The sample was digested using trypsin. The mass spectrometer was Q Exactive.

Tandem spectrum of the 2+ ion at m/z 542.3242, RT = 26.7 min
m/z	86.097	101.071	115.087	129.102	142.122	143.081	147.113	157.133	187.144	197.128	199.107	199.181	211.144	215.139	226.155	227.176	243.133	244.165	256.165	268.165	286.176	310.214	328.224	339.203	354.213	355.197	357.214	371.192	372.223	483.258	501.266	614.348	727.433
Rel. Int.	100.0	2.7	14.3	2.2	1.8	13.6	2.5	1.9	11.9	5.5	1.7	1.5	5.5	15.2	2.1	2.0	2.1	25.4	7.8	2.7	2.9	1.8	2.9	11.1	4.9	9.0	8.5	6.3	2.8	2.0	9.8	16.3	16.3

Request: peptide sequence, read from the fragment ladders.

The precursor appears at m/z 542.3242 with charge 2+; its neutral mass is 1082.634 Da.

y ions in order from the C-terminus, measured from water plus a proton (19.018):
y1 147.113: +128.095 = K
y2 244.165: +97.052 = P
y3 372.223: +128.058 = Q
y4 501.266: +129.043 = E
y5 614.348: +113.082 = L/I
y6 727.433: +113.085 = L/I
End of the y ladder to MH+: 356.21 = residues not identified by this step

From a start of one proton (1.007), the b ions read from the N-terminal end:
b2 143.081: +142.074 = tentatively A + A
b3 256.165: +113.084 = L/I
b4 357.214: +101.049 = T

Partial sequence: {142.074}LTLLEQPK. Any L could be I.

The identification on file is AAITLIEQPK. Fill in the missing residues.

142.074 = AA (calculated 142.074)
Whole peptide: calculated 1082.634 Da, measured 1082.634.

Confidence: very strong
Ions assigned: L/I immonium 86.097, y2 244.165, y6 727.433, y5 614.348, internal-IT 215.139, a2 115.087, b2 143.081, internal-IT-CO 187.144, b4-H2O 339.203, y4 501.266, y3-NH3 355.197, b4 357.214, b3 256.165, internal-IEQ 371.192, internal-IT-H2O 197.128, y3-H2O 354.213, internal-ITL 328.224, internal-AIT 286.176, y3 372.223, Q immonium 101.071, internal-AIT-H2O 268.165, y1 147.113, y1-H2O 129.102, internal-IE 243.133, y2-H2O 226.155, internal-LI 227.176, y4-H2O 483.258, internal-ITL-H2O 310.214, internal-LI-CO 199.181